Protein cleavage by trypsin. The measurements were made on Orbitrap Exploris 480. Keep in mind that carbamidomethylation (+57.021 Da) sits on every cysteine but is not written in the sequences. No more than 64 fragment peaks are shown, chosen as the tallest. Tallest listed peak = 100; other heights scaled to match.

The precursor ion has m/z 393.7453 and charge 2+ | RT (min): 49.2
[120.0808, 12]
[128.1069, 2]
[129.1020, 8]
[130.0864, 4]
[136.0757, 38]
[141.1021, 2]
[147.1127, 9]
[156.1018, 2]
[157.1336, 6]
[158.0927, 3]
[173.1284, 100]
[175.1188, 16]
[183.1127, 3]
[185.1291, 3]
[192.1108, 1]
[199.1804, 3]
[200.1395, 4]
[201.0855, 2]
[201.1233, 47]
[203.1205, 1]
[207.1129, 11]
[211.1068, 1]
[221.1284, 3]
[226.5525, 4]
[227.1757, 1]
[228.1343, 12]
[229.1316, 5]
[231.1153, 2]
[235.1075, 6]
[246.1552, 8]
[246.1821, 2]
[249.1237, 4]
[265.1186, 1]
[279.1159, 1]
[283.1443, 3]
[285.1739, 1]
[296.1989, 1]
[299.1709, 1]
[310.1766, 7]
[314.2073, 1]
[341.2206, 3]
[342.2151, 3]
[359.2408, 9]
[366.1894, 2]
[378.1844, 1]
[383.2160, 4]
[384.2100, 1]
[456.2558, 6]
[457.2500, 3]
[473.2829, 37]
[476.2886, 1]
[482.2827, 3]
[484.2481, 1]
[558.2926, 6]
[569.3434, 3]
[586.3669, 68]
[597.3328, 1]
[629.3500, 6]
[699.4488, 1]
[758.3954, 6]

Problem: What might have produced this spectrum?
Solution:
#1 SLLNIAR (near certain, 99%)

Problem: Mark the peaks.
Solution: 175.1188 = y_1, 246.1552 = y_2, 359.2408 = y_3, 473.2829 = y_4, 586.3669 = y_5, 699.4488 = y_6, 201.1233 = b_2, 314.2073 = b_3, 158.0927 = y_1-NH3, 229.1316 = y_2-NH3, 342.2151 = y_3-NH3, 456.2558 = y_4-NH3, 569.3434 = y_5-NH3, 285.1739 = y_5-NH3²⁺, 183.1127 = b_2-H2O, 296.1989 = b_3-H2O, 173.1284 = a_2, 157.1336 = internal-IA-CO, 185.1291 = internal-IA, 199.1804 = internal-LL-CO, 200.1395 = internal-LN-CO, 227.1757 = internal-LL, 228.1343 = internal-LN, 299.1709 = internal-NIA, 341.2206 = internal-LLN

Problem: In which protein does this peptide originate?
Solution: Alpha-1,4 glucan phosphorylase (Ferpe_1806, H9UEB6), residues 796 to 802.

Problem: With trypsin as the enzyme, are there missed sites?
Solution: No.

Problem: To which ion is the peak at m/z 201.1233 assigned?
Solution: m/z: 201.1233 | Ion: b_2 | Description: the first 2 residues (SL), charge 1+